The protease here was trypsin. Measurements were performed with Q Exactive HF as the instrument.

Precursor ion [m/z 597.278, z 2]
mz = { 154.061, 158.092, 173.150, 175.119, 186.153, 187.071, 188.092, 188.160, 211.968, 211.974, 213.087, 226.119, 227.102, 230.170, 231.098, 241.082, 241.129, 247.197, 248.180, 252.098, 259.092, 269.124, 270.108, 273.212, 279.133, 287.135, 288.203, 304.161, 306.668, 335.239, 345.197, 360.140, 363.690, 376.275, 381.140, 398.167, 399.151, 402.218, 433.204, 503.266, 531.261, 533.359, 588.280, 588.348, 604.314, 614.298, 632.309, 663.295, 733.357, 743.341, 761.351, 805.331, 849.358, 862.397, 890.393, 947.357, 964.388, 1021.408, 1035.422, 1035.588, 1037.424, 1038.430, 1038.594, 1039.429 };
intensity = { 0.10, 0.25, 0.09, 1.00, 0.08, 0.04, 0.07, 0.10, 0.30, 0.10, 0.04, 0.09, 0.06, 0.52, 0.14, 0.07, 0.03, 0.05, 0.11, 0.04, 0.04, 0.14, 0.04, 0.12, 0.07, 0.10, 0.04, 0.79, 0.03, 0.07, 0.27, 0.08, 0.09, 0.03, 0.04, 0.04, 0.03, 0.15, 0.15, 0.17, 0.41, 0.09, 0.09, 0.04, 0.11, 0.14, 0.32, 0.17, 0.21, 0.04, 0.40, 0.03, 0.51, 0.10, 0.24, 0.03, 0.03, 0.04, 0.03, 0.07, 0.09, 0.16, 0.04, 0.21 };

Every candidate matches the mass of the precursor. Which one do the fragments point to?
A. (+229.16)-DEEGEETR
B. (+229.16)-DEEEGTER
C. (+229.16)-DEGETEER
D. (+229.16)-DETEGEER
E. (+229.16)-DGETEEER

E, that is, (+229.16)-DGETEEER.

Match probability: 99%
Interpreted peaks: 158.092 -> y1-NH3 | 175.119 -> y1 | 187.071 -> int GE | 213.087 -> int ET-H2O | 230.170 -> cleaved tag | 231.098 -> int ET | 241.082 -> int EE-H2O | 259.092 -> int EE | 287.135 -> y2-NH3 | 304.161 -> y2 | 345.197 -> b1 | 360.140 -> int ETE | 402.218 -> b2 | 433.204 -> y3 | 503.266 -> a3 | 531.261 -> b3 | 604.314 -> a4 | 614.298 -> b4-H2O | 632.309 -> b4 | 663.295 -> y5 | 733.357 -> a5 | 743.341 -> b5-H2O | 761.351 -> b5 | 849.358 -> y7 | 862.397 -> a6 | 890.393 -> b6